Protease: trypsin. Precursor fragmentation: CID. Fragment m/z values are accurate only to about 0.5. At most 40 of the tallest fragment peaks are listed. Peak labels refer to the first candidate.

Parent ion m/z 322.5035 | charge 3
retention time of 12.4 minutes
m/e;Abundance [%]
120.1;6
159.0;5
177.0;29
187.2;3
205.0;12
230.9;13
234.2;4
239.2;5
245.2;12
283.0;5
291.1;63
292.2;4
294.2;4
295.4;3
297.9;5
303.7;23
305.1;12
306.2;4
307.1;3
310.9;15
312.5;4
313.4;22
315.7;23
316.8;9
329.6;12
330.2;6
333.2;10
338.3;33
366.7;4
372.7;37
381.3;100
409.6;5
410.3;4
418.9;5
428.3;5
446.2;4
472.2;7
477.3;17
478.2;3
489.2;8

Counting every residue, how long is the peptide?
It has 8 residues.

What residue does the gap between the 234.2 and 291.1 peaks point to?
The gap equals 56.9 and corresponds to glycine (G), which has a residue mass of 57.0.

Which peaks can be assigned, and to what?
234.2 -> y2 +SK | 291.1 -> y3 +G | 477.3 -> y4 +W | 239.2 -> y4^2 | 381.3 -> y6^2 +RQ | 205.0 -> b2 +GF | 489.2 -> b4 +RQ | 245.2 -> b4^2 | 338.3 -> b5^2 +W | 366.7 -> b6^2 +G | 410.3 -> b7^2 +S | 177.0 -> a2 | 333.2 -> a3 | 120.1 -> imm F | 159.0 -> imm W | 478.2 -> y4 M+1

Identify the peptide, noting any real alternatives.
GFRQWGSK
Probability: 0.98
Other contenders: none in contention

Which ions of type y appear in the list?
y2, y3, y4 and y6.

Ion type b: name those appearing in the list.
b2, b4, b5, b6 and b7.

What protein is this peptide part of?
Transketolase (tkt, P45694), residues 90 to 97.